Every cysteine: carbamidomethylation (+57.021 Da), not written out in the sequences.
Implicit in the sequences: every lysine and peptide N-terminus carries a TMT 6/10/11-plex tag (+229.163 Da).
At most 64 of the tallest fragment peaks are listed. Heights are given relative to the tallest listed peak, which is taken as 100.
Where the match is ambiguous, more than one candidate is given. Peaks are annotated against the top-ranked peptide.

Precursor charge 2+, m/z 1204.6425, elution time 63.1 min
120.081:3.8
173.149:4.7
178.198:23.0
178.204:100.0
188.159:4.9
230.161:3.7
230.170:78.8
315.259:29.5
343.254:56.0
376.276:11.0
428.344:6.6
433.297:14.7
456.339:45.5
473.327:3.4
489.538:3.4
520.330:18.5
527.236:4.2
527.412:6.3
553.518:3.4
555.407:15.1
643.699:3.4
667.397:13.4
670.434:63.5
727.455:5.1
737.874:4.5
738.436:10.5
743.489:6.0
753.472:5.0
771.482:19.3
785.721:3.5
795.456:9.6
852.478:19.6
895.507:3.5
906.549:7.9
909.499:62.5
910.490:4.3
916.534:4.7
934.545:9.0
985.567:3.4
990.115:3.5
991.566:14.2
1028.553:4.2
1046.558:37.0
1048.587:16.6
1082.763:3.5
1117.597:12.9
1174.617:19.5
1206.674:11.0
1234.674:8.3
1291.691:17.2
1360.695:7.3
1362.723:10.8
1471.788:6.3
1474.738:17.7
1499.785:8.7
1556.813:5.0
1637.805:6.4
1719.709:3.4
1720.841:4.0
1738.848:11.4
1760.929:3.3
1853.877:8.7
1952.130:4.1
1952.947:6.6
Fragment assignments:
230.17	whole tag
670.43	b4
909.50	y8
343.25	b1
456.34	b2
1046.56	y9
315.26	a1
852.48	y7
1174.62	y11
771.48	b5
520.33	y3
1474.74	y14
1291.69	b10
1048.59	b8
555.41	b3
433.30	y2
991.57	b7
667.40	y4
1117.60	y10
1738.85	y16
1206.67	a9
376.28	y1
1362.72	b11
738.44	y5
795.46	y6
934.55	b6
1499.79	b12
1853.88	y17
1234.67	b9
906.55	a6
1360.70	y12
428.34	a2
1952.95	y18
1637.81	y15
527.41	a3
1471.79	a12
743.49	a5
1556.81	b13
753.47	b5-H2O
916.53	b6-H2O
737.87	y14++
1028.55	y9-H2O
1720.84	y16-H2O
120.08	imm. F
Candidate: IIVDTYGGWGAHGGGAFSGK, probability 0.99
Theoretical neutral mass: 2407.2690 Da; Mass error: +0.6 ppm; Share of listed intensity explained: 80%; Precursor neutral mass: 2407.270 Da; Order taken from the database: none

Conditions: Source organism: Mus musculus. Sample details: run type: fraction series; material: liver; genotype: Hlcs floxed; time: 24 h fasted; tmt mix: eGFP-injected control and iCre-injected Hlcs liver knockout; fraction: 12. The enzyme used for digestion was trypsin. The spectra come from Orbitrap Fusion Lumos, and fragmentation was by HCD.